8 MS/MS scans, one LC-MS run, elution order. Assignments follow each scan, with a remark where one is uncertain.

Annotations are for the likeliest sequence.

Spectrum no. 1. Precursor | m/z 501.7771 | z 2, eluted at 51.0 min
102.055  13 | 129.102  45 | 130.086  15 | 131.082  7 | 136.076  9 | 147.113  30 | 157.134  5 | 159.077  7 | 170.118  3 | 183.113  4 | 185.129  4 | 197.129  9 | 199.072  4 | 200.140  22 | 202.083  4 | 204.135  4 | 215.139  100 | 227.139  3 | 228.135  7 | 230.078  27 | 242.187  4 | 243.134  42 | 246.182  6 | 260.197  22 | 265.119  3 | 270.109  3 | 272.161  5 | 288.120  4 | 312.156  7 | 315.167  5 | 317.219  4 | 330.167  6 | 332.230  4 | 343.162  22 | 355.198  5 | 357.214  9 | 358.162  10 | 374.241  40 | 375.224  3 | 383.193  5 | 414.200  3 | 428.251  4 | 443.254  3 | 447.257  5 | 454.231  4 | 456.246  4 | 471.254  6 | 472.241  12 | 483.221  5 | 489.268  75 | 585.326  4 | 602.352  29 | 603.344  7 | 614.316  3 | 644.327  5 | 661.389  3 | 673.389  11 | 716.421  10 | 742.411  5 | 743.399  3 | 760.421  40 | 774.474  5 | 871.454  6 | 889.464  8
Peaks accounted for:
ion	m/z
y1	147.113
y2	260.197
y3	374.241
y4	489.268
y5	602.352
y6	673.389
y7	760.421
y8	889.464
b2	243.134
b3	330.167
y1-18	129.102
y1-17	130.086
y2-18	242.187
y3-17	357.214
y4-18	471.254
y4-17	472.241
y5-17	585.326
y7-18	742.411
y7-17	743.399
y8-18	871.454
b3-18	312.156
b4-18	383.193
a2	215.139
SA-28 internal	131.082
AI-28 internal	157.134
SA internal	159.077
AI internal	185.129
NL-28 internal	200.140
N[Deamidated]N-28 internal	202.083
NL internal	228.135
N[Deamidated]N internal	230.078
ESA-18 internal	270.109
SAI internal	272.161
ESA internal	288.120
IN[Deamidated]N internal	343.162
AIN[Deamidated]N internal	414.200
IN[Deamidated]NL internal	456.246
E immonium	102.055
Best match: LESAIN[Deamidated]NLK
Confidence in the match: tentative
Close rivals: LESAINN[Deamidated]LK - tentative
The peaks do not settle the modification site.
Protein match: Phosphoglycerate kinase (pgk, Q8RFN7)
Position in protein: 99-107

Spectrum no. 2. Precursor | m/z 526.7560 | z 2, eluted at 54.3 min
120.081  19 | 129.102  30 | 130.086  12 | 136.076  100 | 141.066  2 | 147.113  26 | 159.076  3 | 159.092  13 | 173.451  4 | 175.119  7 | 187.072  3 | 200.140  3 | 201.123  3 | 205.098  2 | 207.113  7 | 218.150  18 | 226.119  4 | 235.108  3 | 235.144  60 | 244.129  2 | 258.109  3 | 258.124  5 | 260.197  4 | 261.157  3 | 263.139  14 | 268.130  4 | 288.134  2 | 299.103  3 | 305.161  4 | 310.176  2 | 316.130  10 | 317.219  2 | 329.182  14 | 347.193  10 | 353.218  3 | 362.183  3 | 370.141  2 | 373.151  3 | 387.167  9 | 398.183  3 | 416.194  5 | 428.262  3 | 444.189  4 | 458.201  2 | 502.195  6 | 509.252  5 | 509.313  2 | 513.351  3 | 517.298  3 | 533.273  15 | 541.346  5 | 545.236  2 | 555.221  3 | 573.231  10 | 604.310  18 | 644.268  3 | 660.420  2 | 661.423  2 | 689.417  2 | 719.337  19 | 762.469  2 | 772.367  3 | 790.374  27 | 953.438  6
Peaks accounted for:
ion	m/z
y1	147.113
y2	218.150
y3	347.193
y4	533.273
y5	604.310
y6	719.337
y7	790.374
y8	953.438
b2	263.139
y1-18	129.102
y1-17	130.086
y2-18	200.140
y2-17	201.123
y3-18	329.182
y7-18	772.367
a2	235.144
AN[Deamidated]-28 internal	159.076
AN[Deamidated] internal	187.072
YA-28 internal	207.113
YA internal	235.108
AN[Deamidated]A internal	258.109
AW internal	258.124
WE-28 internal	288.134
WE internal	316.130
N[Deamidated]AW internal	373.151
AWE internal	387.167
AN[Deamidated]AW internal	444.189
AWEA internal	458.201
N[Deamidated]AWE internal	502.195
Y immonium	136.076
W immonium	159.092
Best match: VYAN[Deamidated]AWEAK
Confidence in the match: confident
Formula: C49H69N11O15
Monoisotopic mass: 1051.4975 Da
Protein match: R-phenyllactate dehydratase, medium subunit (fldB, D5RC20)
Position in protein: 33-41

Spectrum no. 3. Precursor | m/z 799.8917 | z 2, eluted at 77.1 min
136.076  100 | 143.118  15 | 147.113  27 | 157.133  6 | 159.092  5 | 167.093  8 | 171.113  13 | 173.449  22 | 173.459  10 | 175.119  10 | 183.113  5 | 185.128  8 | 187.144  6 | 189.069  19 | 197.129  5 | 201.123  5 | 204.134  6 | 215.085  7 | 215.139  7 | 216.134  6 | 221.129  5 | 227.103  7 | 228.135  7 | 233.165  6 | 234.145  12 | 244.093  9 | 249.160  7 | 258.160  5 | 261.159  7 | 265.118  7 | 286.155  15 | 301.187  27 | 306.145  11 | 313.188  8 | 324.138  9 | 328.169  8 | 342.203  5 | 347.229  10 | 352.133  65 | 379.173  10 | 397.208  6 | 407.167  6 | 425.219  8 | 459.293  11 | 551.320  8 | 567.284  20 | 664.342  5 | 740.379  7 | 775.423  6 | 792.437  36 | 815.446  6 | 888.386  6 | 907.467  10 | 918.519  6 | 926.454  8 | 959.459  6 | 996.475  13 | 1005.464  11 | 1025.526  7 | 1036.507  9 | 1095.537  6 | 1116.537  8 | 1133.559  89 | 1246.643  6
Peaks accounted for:
ion	m/z
y1	147.113
y6	792.437
y7	907.467
y8	1036.507
y9	1133.559
y9^2	567.284
y10	1246.643
b2	189.069
b3	352.133
y9-17	1116.537
a3	324.138
PE internal	227.103
EN internal	244.093
Y immonium	136.076
Best match: MGYLPEDFRENVK as its M+1 isotope
Confidence in the match: confident
Formula: C71H108N18O22S
Monoisotopic mass: 1596.7606 Da
Protein match: Uncharacterized protein (HMPREF0397_0309, D5RAS4)
Position in protein: 142-154

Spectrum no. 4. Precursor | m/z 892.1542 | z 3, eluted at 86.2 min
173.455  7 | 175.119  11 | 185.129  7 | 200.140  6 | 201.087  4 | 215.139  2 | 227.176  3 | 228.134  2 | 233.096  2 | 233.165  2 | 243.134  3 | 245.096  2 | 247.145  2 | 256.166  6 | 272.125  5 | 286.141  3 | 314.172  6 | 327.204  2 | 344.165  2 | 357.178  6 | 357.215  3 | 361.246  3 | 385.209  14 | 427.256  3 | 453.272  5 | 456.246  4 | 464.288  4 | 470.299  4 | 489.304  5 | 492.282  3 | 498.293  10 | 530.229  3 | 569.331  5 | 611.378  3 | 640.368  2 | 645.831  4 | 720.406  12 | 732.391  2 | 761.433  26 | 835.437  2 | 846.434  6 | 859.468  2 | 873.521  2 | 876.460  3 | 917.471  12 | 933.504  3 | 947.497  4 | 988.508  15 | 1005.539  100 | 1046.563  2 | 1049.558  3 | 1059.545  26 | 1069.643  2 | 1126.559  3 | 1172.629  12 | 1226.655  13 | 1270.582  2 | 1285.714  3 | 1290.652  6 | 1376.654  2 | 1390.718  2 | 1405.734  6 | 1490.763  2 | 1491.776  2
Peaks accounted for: no ion series assigned
Best match: unknown

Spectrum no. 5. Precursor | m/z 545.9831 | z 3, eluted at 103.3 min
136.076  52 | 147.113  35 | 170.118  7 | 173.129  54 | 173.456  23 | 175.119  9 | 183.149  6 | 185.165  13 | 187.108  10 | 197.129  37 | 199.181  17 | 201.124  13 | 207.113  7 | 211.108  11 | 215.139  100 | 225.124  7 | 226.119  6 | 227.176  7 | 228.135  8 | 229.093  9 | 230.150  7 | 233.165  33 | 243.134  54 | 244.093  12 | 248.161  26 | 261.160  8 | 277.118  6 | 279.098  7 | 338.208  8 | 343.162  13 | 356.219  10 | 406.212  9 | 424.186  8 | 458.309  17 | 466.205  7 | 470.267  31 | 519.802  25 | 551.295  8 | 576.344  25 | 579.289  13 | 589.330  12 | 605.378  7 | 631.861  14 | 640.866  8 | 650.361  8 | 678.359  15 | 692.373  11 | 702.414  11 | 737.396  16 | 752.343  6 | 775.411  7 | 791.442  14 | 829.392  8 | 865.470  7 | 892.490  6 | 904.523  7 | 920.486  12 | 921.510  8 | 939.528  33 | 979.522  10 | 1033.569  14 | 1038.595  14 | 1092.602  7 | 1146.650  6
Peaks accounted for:
ion	m/z
y1	147.113
y2	248.161
y8	939.528
y8^2	470.267
y9	1038.595
y9^2	519.802
y10^2	576.344
y11^2	640.866
b2	243.134
b3	356.219
y2-18	230.150
y8-18	921.510
y11-18^2	631.861
b2-18	225.124
b3-18	338.208
a2	215.139
IL-28 internal	199.181
IL internal	227.176
GVH[Carbamidomethyl]D internal	466.205
Best match: EILELVGVH[Carbamidomethyl]DILTK
Confidence in the match: leaning

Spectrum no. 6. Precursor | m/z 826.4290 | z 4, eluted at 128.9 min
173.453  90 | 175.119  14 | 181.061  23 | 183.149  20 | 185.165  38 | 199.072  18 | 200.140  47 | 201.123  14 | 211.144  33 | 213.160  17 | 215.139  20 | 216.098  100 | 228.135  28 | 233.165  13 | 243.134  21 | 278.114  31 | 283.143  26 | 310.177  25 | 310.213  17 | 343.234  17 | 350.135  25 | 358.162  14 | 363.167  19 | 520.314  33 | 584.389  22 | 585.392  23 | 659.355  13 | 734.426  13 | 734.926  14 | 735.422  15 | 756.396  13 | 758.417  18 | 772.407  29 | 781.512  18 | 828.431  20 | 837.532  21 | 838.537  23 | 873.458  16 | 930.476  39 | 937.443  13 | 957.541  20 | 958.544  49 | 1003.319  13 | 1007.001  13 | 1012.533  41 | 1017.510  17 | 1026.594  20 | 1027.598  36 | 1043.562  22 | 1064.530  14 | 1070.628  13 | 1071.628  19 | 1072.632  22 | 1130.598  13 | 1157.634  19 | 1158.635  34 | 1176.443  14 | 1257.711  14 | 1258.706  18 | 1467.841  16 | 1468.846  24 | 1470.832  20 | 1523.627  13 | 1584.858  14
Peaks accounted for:
ion	m/z
y9	1012.533
y15^2	828.431
y18^2	1007.001
b2	228.135
b6	659.355
b9	1064.530
a2	200.140
Best match: NIFGQVYNQLIEDIAN[Deamidated]ETVKPEEPVKGEK
Confidence in the match: doubtful

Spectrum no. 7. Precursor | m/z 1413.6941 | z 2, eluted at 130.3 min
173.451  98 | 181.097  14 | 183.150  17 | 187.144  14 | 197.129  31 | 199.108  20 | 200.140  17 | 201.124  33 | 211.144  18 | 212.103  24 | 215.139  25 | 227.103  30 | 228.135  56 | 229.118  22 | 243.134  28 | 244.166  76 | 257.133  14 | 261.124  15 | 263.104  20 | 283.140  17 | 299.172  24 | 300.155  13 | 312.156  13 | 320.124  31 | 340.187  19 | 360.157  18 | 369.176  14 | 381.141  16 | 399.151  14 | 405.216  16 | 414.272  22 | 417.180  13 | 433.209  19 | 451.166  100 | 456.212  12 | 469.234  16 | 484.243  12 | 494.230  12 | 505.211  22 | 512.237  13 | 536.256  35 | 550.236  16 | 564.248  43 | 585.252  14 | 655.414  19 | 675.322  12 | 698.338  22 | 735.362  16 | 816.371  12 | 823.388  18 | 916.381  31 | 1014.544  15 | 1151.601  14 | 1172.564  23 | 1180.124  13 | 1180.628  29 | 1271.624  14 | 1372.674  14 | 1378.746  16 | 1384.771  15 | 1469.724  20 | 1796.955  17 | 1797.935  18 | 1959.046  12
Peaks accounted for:
ion	m/z
y2	244.166
y6	655.414
b4	451.166
b5	564.248
y9-17	1014.544
a5	536.256
Best match: MGFDIVDGPEIETVEYNFDALNIPK
Confidence in the match: tentative
Close rivals: MGFDIVDGPEIETVEYNFNALNIPK as its M+1 isotope - doubtful
The fragments do not clearly separate these candidates.

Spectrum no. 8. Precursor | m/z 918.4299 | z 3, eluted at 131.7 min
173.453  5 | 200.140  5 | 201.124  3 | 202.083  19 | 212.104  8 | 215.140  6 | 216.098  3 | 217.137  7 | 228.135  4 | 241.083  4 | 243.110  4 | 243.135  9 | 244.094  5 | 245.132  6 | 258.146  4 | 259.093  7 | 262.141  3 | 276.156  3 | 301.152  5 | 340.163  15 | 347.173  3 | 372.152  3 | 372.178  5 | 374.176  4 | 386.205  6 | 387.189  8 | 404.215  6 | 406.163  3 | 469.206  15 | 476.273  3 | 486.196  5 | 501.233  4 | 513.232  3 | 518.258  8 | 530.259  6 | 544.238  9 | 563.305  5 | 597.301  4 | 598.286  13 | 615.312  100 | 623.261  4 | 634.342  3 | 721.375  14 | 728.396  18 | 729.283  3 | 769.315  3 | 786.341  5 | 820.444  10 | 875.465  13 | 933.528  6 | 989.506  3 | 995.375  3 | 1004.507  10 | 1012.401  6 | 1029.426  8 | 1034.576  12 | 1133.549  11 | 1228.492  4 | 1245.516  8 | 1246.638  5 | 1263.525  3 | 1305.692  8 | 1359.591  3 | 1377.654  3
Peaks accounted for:
ion	m/z
y2	276.156
y3	404.215
y4	518.258
y5	615.312
y6	728.396
y7	875.465
y8	1004.507
y9	1133.549
y10	1246.638
b2	202.083
b3	301.152
b5	544.238
b7	786.341
b9	1029.426
b11	1263.525
y2-18	258.146
y3-18	386.205
y3-17	387.189
y4-17	501.233
y5-18	597.301
y5-17	598.286
b7-17	769.315
b9-17	1012.401
b11-18	1245.516
b12-17	1359.591
SL internal	201.124
PN internal	212.104
LE-28 internal	215.140
NE-28 internal	216.098
LM-28 internal	217.137
EE-18 internal	241.083
NQ internal	243.110
LE internal	243.135
NE internal	244.094
LM internal	245.132
EE internal	259.093
PNQ internal	340.163
ENQ internal	372.152
LEE internal	372.178
MLE internal	374.176
EEF internal	406.163
PNQE internal	469.206
NENQ internal	486.196
Best match: SNVNENQNEFSLMLEEFLPNQEK
Confidence in the match: confident
Formula: C118H181N31O43S
Monoisotopic mass: 2752.2650 Da
Protein match: 4-hydroxy-3-methylbut-2-enyl diphosphate reductase (ispH, Q8RI52)
Position in protein: 288-310

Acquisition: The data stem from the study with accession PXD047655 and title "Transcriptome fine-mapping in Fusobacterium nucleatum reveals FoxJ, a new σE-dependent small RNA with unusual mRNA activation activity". This one is from Fusobacterium nucleatum subsp. nucleatum ATCC 23726. The enzyme used for digestion was trypsin. The mass spectrometer used was Orbitrap Fusion, with HCD as the fragmentation method.